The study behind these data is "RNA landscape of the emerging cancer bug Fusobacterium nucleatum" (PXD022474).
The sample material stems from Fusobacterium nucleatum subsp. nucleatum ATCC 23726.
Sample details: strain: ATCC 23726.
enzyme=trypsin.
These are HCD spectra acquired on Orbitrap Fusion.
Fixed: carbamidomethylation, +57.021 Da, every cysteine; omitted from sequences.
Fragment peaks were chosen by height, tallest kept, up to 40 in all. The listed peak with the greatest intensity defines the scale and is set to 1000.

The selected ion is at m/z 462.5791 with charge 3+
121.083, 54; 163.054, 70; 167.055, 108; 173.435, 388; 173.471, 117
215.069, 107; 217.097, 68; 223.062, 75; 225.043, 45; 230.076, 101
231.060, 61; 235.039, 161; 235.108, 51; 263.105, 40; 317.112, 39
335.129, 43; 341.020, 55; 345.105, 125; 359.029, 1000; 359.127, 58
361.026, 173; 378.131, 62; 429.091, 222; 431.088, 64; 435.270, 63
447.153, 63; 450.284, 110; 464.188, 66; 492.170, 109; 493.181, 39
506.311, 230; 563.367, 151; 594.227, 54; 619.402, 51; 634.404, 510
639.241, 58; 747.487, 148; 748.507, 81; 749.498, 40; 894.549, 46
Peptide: FDDNFIALFRK (very strong, 99%)
Modified residues: none | Molecular formula: C66H96N16O17 | Mass error: +1.1 ppm | Matched intensity: 28% | Bond coverage: 7 of 10 | Taxon: Fusobacterium nucleatum
Peak labels: 235.108: a2, 263.105: b2, 345.105: DDN internal, 378.131: b3, 450.284: y3, 492.170: b4, 563.367: y4, 634.404: y5, 639.241: b5, 747.487: y6, 894.549: y7